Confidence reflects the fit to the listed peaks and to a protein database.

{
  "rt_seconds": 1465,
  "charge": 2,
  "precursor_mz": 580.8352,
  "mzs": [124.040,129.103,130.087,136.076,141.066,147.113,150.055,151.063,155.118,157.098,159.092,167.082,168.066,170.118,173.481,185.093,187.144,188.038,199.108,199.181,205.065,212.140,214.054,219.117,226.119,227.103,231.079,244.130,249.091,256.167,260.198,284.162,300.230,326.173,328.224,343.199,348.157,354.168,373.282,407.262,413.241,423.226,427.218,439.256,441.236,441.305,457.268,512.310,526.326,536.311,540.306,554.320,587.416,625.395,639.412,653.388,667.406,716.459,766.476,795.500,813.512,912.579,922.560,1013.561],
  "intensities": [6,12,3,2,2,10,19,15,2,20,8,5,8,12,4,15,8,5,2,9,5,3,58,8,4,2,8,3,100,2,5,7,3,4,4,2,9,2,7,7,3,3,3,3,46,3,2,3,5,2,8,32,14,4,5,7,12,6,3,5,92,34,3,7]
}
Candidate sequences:
1. TM[Oxidation]VPEK[hydroxyisobutyryl]LLK, probability 90%
PTMs: oxidation on M2 and hydroxyisobutyrylation on K6; Formula: C52H93N11O16S; Precursor error: +3.1 ppm; Explained intensity: 64%; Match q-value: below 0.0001; Precursor neutral mass: 1159.656 Da
Annotated peaks:
- y1-H2O+, 129.103
- y1-NH3+, 130.087
- y1+, 147.113
- b2-CH4SO+, 185.093
- int PE-CO, 199.108
- int PE, 227.103
- b2-H2O+, 231.079
- b2+, 249.091
- y2+, 260.198
- b3-CH4SO+, 284.162
- int K[hydroxyisobutyryl]L-CO, 300.230
- int VPE, 326.173
- int K[hydroxyisobutyryl]L, 328.224
- b3+, 348.157
- y3+, 373.282
- y6++, 407.262
- int PEK[hydroxyisobutyryl]-H2O, 423.226
- int EK[hydroxyisobutyryl]L-H2O, 439.256
- int PEK[hydroxyisobutyryl], 441.236
- int EK[hydroxyisobutyryl]L, 457.268
- int VPEK[hydroxyisobutyryl], 540.306
- int PEK[hydroxyisobutyryl]L, 554.320
- y4+, 587.416
- int PEK[hydroxyisobutyryl]LL, 667.406
- y5+, 716.459
- y6-H2O+, 795.500
- y6+, 813.512
- y7+, 912.579

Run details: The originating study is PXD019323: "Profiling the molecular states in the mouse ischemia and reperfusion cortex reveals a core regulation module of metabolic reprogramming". This one is from Mus musculus. The proteins had been digested by trypsin. Spectra from Q Exactive Plus, fragmentation method HCD.